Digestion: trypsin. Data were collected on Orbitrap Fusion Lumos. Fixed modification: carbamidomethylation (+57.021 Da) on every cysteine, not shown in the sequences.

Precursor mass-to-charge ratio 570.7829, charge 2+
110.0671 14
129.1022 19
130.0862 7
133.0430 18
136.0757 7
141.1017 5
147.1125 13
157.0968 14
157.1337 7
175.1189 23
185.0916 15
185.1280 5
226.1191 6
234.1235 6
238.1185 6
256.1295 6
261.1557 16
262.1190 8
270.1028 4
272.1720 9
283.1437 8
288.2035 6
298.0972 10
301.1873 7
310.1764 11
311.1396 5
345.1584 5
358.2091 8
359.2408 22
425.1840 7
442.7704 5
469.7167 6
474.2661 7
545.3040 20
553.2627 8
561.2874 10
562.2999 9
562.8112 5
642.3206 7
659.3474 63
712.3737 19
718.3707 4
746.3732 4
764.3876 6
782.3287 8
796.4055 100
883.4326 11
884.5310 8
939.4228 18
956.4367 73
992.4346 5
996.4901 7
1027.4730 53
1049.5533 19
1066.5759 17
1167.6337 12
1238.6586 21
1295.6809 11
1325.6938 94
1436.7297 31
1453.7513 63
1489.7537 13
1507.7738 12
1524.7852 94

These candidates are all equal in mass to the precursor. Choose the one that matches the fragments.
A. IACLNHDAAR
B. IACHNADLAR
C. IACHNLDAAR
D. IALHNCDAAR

Best fit: B
Series b and y, matched ions: 6 for A, 11 for B, 8 for C and 4 for D.

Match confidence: firm
Peak annotations:
133.0430  C(cam) immonium
157.1337  a2
175.1189  y1
185.1280  b2
345.1584  b3
359.2408  y3
469.7167  y8-H2O(2+)
474.2661  y4
545.3040  y5
642.3206  y6-NH3
659.3474  y6
782.3287  b7
796.4055  y7
956.4367  y8
1027.4730  y9